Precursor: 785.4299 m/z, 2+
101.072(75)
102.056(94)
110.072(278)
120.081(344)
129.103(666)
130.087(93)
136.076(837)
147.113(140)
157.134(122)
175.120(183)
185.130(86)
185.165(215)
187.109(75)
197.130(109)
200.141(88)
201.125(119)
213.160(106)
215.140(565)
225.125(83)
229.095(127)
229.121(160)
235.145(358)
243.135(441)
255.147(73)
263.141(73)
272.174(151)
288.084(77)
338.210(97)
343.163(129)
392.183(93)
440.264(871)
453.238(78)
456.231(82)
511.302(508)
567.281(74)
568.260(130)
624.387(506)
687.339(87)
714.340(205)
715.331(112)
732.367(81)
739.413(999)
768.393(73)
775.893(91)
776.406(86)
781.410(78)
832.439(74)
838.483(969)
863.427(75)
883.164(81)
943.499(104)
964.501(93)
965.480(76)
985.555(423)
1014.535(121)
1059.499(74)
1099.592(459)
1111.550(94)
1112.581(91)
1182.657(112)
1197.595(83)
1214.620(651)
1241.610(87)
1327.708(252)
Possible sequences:
1. ELLDNFVDLAPAPR	good, 90%
Modified residues: none
Theoretical neutral mass: 1568.8199 Da
Error: +16.2 ppm
Bond coverage: 11 of 13
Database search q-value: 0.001
Organism: Nitratidesulfovibrio vulgaris
Neutral mass: 1568.845 Da
Order taken from the database: E1-L2, P11-A12
Fragment annotation: 102.056 = a1, 120.081 = immonium F, 157.134 = int LA-CO, 175.120 = y1, 185.130 = int LA, 201.125 = int LD-CO, 215.140 = a2, 225.125 = b2-H2O, 229.121 = int LD, 243.135 = b2, 255.147 = y2-NH3, 272.174 = y2, 338.210 = b3-H2O, 343.163 = int LDN, 440.264 = y4, 453.238 = b4-H2O, 511.302 = y5, 567.281 = b5-H2O, 568.260 = b5-NH3, 624.387 = y6, 715.331 = b6-NH3, 732.367 = b6, 739.413 = y7, 838.483 = y8, 985.555 = y9, 1099.592 = y10, 1197.595 = y11-NH3, 1214.620 = y11, 1327.708 = y12

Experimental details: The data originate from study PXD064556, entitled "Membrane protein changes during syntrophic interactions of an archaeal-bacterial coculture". The study's record names Nitratidesulfovibrio vulgaris str. Hildenborough and Methanococcus maripaludis S2. Sample details: material: whole cells; medium: CCMA medium, anaerobic, 37 °C; time: stationary phase. The proteins were cleaved with trypsin. MS instrument: Orbitrap Exploris 480 | fragmentation: HCD.